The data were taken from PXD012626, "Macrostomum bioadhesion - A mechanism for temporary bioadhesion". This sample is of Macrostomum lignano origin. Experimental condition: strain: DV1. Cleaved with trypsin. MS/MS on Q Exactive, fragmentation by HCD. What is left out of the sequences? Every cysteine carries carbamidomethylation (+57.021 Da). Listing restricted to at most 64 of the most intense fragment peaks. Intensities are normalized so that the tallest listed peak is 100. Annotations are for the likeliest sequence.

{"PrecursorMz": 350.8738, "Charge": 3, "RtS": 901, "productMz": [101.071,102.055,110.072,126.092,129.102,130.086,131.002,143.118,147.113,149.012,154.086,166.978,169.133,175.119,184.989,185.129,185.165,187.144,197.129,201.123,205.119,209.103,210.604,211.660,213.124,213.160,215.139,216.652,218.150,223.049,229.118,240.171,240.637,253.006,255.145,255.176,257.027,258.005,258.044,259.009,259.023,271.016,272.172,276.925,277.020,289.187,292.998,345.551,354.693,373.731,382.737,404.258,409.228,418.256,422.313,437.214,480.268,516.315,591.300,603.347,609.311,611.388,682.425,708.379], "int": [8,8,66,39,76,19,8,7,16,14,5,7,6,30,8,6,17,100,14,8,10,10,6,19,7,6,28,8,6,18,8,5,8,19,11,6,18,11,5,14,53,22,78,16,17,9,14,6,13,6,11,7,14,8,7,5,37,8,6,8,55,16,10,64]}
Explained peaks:
  175.119 y1
  272.172 y2
  409.228 y3
  205.119 y3++
  480.268 y4
  240.637 y4++
  609.311 y5
  708.379 y6
  354.693 y6++
  255.145 y2-NH3
  591.300 y5-H2O
  213.124 b2-NH3
  437.214 int(VEAH)
  102.055 imm E
  110.072 imm H
Candidates:
1) KTIVEAHPR [99%]
Modified residues: none | Formula: C46H79N15O13 | Mass error: +1.3 ppm | Share of listed intensity explained: 35% | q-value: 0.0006 | Stretches of unproven order: K1-I3